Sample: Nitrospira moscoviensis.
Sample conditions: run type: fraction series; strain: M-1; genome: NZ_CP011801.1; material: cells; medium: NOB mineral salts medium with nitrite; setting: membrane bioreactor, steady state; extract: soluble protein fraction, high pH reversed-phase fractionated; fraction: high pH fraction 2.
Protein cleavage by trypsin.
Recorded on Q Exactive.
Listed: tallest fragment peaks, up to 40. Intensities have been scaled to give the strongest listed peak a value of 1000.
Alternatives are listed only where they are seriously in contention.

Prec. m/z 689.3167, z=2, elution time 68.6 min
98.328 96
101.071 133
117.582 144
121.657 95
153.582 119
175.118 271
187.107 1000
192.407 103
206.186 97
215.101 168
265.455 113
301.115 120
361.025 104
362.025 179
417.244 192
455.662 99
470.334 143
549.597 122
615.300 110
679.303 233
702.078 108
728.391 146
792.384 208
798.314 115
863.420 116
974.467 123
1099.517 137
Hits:
1. DVGDQALM[Oxidation]DLER (prob. 0.99)
Mods: oxidation on M8
Molecular formula: C55H92N16O23S
Calculated monoisotopic mass: 1376.6242 Da
Intensity explained: 56%
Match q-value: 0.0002
Protein match: DnaK suppressor protein (Modular protein) (dksA, A0A0K2G9N8)
Position in protein: 99-110
Observed mass: 1376.619 Da
Peak assignments: {"Q immonium": 101.07, "y1": 175.12, "a2": 187.11, "b2": 215.10, "y3": 417.24, "y5": 679.30, "y6-CH4SO": 728.39, "y6": 792.38, "y7": 863.42, "y8-NH3": 974.47}